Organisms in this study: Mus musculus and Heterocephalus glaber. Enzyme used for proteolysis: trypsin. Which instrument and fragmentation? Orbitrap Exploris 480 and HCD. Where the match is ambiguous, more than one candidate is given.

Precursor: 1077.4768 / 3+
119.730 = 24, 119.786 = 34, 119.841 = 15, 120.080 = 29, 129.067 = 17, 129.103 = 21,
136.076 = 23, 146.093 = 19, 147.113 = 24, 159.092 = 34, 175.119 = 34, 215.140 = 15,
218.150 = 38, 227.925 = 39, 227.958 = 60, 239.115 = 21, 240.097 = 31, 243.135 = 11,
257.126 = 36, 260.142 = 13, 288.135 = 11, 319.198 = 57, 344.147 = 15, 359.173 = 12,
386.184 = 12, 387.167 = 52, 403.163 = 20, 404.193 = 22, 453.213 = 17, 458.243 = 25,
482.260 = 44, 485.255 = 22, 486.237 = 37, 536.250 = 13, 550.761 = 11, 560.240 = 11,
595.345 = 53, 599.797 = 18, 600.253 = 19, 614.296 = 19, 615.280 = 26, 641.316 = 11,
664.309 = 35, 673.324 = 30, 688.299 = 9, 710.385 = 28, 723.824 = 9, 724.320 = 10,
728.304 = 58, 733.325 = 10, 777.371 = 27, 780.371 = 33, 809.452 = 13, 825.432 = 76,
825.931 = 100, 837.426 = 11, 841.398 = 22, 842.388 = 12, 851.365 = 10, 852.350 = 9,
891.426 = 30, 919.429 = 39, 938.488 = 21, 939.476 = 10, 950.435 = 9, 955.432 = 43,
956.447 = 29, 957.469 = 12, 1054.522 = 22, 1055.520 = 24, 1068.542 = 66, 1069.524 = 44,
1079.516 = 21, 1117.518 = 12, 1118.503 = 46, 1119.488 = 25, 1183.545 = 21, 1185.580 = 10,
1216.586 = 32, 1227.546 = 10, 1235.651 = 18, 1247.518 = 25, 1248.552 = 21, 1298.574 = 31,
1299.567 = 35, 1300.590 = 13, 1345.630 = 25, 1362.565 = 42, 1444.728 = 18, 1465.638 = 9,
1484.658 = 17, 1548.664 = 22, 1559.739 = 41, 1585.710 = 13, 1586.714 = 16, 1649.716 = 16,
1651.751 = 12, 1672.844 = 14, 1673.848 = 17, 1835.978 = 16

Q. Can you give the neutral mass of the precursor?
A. 3229.409 Da, where the mass equals 3 times (m/z − 1.00728).

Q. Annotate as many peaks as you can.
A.
  175.119 y1
  453.213 y3
  600.253 y4
  728.304 y5
  841.398 y6
  955.432 y7
  1118.503 y8
  1247.518 y9
  1362.565 y10
  1548.664 y11
  1649.716 y12
  257.126 b2
  404.193 b3
  536.250 y4-CH4SO
  664.309 y5-CH4SO
  1183.545 y9-CH4SO
  1298.574 y10-CH4SO
  1484.658 y11-CH4SO
  1585.710 y12-CH4SO
  239.115 b2-H2O
  240.097 b2-NH3
  386.184 b3-H2O
  387.167 b3-NH3
  485.255 b4-H2O
  486.237 b4-NH3
  614.296 b5-H2O
  615.280 b5-NH3
  777.371 b6-H2O
  1465.638 b13-NH3
  733.325 b13-NH3++
  403.163 internal-TWD
  458.243 internal-AVTW
  120.080 F immonium
  136.076 Y immonium
  159.092 W immonium
  1299.567 y10-CH4SO iso1
  1586.714 y12-CH4SO iso1

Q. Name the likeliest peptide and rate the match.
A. {"QQFVEYDKNSDGAVTWDEYNIQM(+15.99)YDR": "confident"}

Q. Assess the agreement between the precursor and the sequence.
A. m/z calculated: 1077.4718. Resulting error: +4.7 ppm.

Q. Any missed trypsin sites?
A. The chain stayed uncut after K8, which makes 1.

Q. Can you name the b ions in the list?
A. b2 and b3.

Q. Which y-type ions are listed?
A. y1, y3, y4, y5, y6, y7, y8, y9, y10, y11 and y12.